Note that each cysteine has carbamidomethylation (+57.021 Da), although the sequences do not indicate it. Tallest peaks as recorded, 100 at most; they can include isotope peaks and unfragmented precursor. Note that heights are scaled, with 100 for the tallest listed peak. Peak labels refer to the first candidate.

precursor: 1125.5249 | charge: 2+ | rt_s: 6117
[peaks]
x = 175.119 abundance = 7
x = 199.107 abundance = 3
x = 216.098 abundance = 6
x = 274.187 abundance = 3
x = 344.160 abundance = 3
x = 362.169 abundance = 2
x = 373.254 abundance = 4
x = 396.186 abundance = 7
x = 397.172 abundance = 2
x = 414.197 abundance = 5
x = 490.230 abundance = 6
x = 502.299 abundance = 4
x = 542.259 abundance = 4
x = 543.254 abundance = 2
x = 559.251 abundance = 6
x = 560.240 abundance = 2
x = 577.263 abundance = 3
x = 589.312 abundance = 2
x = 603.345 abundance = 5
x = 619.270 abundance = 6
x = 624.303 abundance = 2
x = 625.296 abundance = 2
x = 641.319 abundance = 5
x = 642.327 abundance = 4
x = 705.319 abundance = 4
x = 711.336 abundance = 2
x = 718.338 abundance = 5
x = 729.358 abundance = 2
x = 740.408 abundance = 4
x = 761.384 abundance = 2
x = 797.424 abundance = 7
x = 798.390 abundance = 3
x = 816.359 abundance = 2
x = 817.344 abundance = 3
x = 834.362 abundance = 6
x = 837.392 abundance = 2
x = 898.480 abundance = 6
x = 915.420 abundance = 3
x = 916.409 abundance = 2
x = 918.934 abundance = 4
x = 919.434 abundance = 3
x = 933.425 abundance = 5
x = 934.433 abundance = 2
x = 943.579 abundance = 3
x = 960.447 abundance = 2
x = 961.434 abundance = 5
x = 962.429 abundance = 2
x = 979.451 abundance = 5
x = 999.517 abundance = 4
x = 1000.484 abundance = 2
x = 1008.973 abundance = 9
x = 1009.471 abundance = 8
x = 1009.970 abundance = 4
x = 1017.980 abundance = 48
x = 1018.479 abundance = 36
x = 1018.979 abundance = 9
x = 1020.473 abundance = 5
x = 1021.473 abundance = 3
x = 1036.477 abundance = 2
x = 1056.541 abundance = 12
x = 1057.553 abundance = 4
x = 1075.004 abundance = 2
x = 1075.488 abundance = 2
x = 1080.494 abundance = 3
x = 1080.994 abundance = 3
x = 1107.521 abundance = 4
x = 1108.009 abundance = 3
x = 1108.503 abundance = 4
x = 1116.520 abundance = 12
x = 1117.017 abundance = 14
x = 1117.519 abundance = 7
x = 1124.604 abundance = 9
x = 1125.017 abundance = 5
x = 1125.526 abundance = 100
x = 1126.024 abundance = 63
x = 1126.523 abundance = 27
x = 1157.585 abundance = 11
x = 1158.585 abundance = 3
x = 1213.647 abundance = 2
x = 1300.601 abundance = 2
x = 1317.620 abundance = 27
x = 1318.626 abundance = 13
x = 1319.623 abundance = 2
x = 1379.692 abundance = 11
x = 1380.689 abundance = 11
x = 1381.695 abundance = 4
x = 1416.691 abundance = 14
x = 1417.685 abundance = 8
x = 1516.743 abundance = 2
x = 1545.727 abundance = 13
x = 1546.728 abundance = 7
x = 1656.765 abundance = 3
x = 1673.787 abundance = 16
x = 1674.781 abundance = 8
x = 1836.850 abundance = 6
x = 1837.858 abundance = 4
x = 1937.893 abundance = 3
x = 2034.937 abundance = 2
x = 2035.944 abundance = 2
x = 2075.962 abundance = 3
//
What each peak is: y1 +R at 175.119, y2 +V at 274.187, y3 +V at 373.254, y4 +E at 502.299, y5 +T at 603.345, y6 +H at 740.408, y7 +G at 797.424, y8 +T at 898.480, y9 +T at 999.517, y10 +G at 1056.541, y11 +T at 1157.585, y12 +C at 1317.620, y13 +V at 1416.691, y14 +E at 1545.727, y15 +Q at 1673.787, y15^2 at 837.392, y16 +Y at 1836.850, y16^2 at 918.934, y17 +T at 1937.893, y18 +P at 2034.937, y18^2 at 1017.980, y19^2 +N at 1075.004, b2 +TN at 216.098, b4 +PT at 414.197, b5 +Y at 577.263, b6 +Q at 705.319, b7 +E at 834.362, b8 +V at 933.425, b19 at 2075.962, y12-NH3 at 1300.601, y15-NH3 at 1656.765, y17-H2O^2 at 960.447, y18-H2O^2 at 1008.973, b4-H2O at 396.186, b4-NH3 at 397.172, b5-H2O at 559.251, b5-NH3 at 560.240, b7-H2O at 816.359, b7-NH3 at 817.344, b8-H2O at 915.420, b8-NH3 at 916.409, parent-H2O^2 at 1116.520, parent^2 at 1125.526, int(PT) at 199.107, int(PTY-H2O) at 344.160, int(PTY) at 362.169, int(PTYQ) at 490.230, int(PTYQE) at 619.270, int(PTYQEV) at 718.338, y16^2 isotope at 919.434, b8 isotope at 934.433, y18-H2O^2 isotope at 1009.471, y18-H2O^2 2nd isotope at 1009.970, y18^2 isotope at 1018.479, y18^2 2nd isotope at 1018.979, y10 isotope at 1057.553, parent-H2O^2 isotope at 1117.017, parent-H2O^2 2nd isotope at 1117.519, parent^2 isotope at 1126.024, parent^2 2nd isotope at 1126.523, y11 isotope at 1158.585, y12 isotope at 1318.626, y12 2nd isotope at 1319.623, y13 isotope at 1417.685, y14 isotope at 1546.728, y15 isotope at 1674.781, y16 isotope at 1837.858, y18 isotope at 2035.944
Top candidate: TNPTYQEVCTGTTGHTEVVR
Estimated probability: 0.99
Could also be: n/a
Modified residues: only the fixed ones | Elemental formula: C93H148N28O35S | Monoisotopic mass: 2249.0383 Da | Matched intensity: 84% | Bond coverage: 19 of 19 | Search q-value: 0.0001 | Order not fixed by the main ion series: none

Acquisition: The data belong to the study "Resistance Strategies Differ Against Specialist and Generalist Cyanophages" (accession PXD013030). Experimental condition: organism: Synechococcus; treatment: cyanophage infection. The protein sample was treated with trypsin for digestion. Spectra from Q Exactive, fragmentation method HCD.